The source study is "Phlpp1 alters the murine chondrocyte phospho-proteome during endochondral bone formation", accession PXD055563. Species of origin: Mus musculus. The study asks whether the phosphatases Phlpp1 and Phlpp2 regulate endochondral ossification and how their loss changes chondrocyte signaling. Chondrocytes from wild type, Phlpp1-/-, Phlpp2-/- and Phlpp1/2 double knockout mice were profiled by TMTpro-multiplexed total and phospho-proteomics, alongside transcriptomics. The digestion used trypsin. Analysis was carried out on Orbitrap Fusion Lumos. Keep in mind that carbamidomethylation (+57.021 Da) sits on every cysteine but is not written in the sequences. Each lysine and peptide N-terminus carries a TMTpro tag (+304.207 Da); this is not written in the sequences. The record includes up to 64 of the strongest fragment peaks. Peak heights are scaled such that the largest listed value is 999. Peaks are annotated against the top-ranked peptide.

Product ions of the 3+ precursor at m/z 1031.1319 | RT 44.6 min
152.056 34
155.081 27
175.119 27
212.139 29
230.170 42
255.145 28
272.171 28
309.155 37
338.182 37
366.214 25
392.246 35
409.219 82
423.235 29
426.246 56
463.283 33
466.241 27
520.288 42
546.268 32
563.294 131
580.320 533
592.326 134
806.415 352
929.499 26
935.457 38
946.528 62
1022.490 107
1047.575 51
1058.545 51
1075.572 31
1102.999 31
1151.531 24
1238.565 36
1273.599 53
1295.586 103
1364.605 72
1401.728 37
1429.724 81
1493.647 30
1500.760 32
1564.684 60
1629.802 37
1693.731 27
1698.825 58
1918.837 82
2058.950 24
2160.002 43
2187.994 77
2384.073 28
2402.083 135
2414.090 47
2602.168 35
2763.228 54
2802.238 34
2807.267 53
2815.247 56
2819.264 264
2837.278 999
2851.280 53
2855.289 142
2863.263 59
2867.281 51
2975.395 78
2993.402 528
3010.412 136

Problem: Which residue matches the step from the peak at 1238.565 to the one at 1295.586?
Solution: A gap of 57.021 fits glycine (G), residue mass 57.021.

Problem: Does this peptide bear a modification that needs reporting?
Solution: Yes, phosphorylation on S14.

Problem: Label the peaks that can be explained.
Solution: 155.081 internal PG; 175.119 y1; 255.145 y2-NH3; 272.171 y2; 309.155 internal PGPG; 392.246 b1; 409.219 y4-NH3; 426.246 y4; 463.283 b2; 466.241 y5-NH3; 563.294 y6-NH3; 580.320 y6; 592.326 b3; 806.415 y8; 929.499 b6-NH3; 935.457 y9; 946.528 b6; 1022.490 y10; 1047.575 a7; 1058.545 b7-NH3; 1075.572 b7; 1151.531 y11; 1238.565 y12; 1295.586 y13; 1364.605 y14-H3PO4; 1401.728 a11; 1429.724 b11; 1493.647 y15-H3PO4; 1500.760 b12; 1564.684 y16-H3PO4; 1629.802 b13; 1693.731 y17-H3PO4; 1698.825 b14-H3PO4; 1918.837 y20-H3PO4; 2058.950 b18-H3PO4; 2187.994 b19-H3PO4; 2402.083 y24-H3PO4; 2414.090 b21-H3PO4; 2602.168 y26-H3PO4

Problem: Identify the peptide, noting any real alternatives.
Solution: SAEPTREPGAEAES(ph)GSESEPEPGPGPR - 99%

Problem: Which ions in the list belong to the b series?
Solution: b1, b2, b3, b6, b7, b11, b12 and b13.

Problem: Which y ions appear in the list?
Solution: y1, y2, y4, y6, y8, y9, y10, y11, y12 and y13.

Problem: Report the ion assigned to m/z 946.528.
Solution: The ion at m/z 946.528 is b6, corresponding to the first 6 residues (SAEPTR), charge 1+.

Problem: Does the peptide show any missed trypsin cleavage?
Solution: Total missed: 1 (after R6).